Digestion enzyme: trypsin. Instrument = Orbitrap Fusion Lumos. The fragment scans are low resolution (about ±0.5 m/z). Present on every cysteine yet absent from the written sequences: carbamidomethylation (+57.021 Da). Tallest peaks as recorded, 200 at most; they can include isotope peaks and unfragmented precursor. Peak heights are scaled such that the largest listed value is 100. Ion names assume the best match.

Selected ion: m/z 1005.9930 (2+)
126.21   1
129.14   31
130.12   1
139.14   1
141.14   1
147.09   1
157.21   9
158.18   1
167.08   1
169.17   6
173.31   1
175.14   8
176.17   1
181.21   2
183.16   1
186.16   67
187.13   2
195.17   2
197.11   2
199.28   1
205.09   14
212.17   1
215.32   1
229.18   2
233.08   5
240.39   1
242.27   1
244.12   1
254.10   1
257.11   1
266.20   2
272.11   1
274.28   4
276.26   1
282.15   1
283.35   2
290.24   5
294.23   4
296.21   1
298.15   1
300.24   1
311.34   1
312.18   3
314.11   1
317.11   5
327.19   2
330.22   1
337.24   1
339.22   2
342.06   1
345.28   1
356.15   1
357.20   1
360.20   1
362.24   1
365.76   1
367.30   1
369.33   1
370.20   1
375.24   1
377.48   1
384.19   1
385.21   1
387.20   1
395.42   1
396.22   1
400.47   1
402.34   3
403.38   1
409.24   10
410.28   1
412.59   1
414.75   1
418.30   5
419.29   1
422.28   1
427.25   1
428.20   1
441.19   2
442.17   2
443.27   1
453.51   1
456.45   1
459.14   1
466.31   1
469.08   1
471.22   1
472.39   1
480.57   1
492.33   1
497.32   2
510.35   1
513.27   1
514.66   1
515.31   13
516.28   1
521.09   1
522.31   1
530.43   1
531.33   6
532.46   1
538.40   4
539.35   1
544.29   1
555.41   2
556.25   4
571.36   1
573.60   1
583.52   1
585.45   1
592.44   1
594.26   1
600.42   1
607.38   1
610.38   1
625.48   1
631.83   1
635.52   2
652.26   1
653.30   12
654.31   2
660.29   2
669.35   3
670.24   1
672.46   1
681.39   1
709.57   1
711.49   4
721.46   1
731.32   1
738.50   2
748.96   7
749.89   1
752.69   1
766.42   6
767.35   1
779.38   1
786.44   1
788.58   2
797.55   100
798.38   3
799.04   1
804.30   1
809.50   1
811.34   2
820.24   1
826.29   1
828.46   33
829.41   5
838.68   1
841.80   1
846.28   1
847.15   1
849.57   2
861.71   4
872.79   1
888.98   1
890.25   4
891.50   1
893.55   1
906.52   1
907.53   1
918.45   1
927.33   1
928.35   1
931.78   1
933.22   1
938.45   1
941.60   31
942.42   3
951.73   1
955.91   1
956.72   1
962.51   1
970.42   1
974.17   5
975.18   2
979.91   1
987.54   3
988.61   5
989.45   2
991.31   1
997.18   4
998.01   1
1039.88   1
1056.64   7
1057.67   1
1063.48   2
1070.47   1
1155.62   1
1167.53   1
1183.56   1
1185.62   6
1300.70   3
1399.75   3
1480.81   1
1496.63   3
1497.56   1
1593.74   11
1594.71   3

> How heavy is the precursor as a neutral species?
Neutral mass: 2009.971 Da; formula: (m/z − 1.00728) × 2.

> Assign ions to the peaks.
y1	175.14
y2	274.28
y3	402.34
y4	531.33
y5	660.29
y7	828.46
y8	941.60
y9	1056.64
y10	1185.62
y11	1300.70
y12	1399.75
y13	1496.63
y13(2+)	748.96
y14	1593.74
y14(2+)	797.55
y15(2+)	861.71
y16(2+)	890.25
b2	233.08
b3	290.24
b4	418.30
b5	515.31
b7	711.49
y1-18	157.21
y7-17	811.34
a2	205.09
parent-18(2+)	997.18
y3 13C	403.38
b4 13C	419.29
b5 13C	516.28
y4 13C	532.46
y7 13C	829.41
y8 13C	942.42
y9 13C	1057.67
y13 13C	1497.56
y14 13C	1594.71

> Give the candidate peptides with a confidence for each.
TMGKPPVDEDIPAEEQVR - high

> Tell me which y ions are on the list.
y1, y2, y3, y4, y5, y7, y8, y9, y10, y11, y12, y13, y14, y15 and y16.

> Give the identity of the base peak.
m/z: 797.55 | Ion: y14(2+) | Description: the last 14 residues (PPVDEDIPAEEQVR), charge 2+

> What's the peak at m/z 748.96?
Identity of m/z 748.96: y13(2+) - the last 13 residues (PVDEDIPAEEQVR), charge 2+.